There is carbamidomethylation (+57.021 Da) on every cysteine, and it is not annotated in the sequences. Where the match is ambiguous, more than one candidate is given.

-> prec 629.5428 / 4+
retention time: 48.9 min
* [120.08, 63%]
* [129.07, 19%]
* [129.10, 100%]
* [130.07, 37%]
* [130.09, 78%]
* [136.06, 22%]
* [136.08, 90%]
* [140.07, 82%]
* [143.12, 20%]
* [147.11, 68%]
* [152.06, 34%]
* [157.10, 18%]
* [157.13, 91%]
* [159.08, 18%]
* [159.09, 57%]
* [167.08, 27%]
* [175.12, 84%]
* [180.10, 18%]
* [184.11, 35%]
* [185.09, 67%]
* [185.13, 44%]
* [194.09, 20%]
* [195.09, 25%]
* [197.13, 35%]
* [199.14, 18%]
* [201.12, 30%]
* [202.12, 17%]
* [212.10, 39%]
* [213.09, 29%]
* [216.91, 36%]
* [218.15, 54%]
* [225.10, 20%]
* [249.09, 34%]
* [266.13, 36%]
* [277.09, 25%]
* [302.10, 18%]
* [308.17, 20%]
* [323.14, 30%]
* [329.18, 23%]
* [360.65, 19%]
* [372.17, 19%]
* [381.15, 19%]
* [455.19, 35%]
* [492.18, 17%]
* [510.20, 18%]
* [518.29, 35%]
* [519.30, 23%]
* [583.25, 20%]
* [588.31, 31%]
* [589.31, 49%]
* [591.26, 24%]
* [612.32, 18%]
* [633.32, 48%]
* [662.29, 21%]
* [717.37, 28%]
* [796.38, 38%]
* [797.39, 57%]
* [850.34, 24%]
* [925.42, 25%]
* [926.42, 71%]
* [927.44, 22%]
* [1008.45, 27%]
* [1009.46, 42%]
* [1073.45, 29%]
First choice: QTQDAGHEVGLHSWDHQGWQAK
Probability correct: 60%
Assignments: 129.10 -> y1-H2O, 130.09 -> y1-NH3, 147.11 -> y1, 159.09 -> Imm-W, 218.15 -> y2, 589.31 -> y5, 212.10 -> b2-H2O, 796.38 -> y21 3+, 266.13 -> int AGH, 455.19 -> b4-H2O, 201.12 -> y2-NH3, 213.09 -> b2-NH3, 717.37 -> y6, 850.34 -> b8-NH3, 329.18 -> y3-NH3, 308.17 -> int GLH, 583.25 -> b6-H2O, 372.17 -> int QGW, 360.65 -> b7-H2O 2+, 202.12 -> a2

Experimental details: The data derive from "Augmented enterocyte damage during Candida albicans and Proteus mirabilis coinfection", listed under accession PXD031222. The study covers Candida albicans and Proteus mirabilis HI4320. Sample details: strain: HI4320; medium: KBM cell culture medium; treatment: none (unconditioned medium); time: 5 h. The proteins were cleaved with trypsin. Instrument | Q Exactive HF.